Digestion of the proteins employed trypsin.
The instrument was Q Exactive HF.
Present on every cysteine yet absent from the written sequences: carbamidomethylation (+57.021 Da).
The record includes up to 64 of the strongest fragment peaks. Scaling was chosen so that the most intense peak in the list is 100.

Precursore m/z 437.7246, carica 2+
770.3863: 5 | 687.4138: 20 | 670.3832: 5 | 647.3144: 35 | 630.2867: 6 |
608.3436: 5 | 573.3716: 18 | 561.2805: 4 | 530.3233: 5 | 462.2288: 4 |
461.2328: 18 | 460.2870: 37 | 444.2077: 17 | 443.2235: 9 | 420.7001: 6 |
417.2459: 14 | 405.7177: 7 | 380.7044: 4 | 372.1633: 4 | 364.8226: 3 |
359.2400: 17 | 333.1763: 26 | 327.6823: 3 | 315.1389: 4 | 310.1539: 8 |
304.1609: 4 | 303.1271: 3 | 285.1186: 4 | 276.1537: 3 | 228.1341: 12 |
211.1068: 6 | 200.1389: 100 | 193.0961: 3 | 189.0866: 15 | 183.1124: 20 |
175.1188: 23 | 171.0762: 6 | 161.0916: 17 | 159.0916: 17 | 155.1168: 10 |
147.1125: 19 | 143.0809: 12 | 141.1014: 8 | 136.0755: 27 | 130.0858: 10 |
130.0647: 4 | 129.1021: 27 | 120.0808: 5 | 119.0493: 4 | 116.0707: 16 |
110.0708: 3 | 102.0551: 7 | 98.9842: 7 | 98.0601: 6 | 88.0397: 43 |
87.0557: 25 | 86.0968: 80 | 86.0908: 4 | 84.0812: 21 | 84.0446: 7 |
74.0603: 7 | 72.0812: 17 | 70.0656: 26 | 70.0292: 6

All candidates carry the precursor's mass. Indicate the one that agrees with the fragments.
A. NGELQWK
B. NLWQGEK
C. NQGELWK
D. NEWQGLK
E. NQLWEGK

B, i.e. NLWQGEK.

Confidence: firm
Explained peaks:
84.0446  imm(E-H2O)
84.0812  imm(K-NH3)
86.0968  imm(L/I)
87.0557  a1
102.0551  imm(E)
129.1021  y1-H2O
130.0858  y1-NH3
147.1125  y1
159.0916  imm(W)
200.1389  a2
211.1068  b2-NH3
228.1341  b2
276.1537  y2
333.1763  y3
372.1633  int WQG
380.7044  y6++
443.2235  y4-H2O
444.2077  y4-NH3
461.2328  y4
630.2867  y5-NH3
647.3144  y5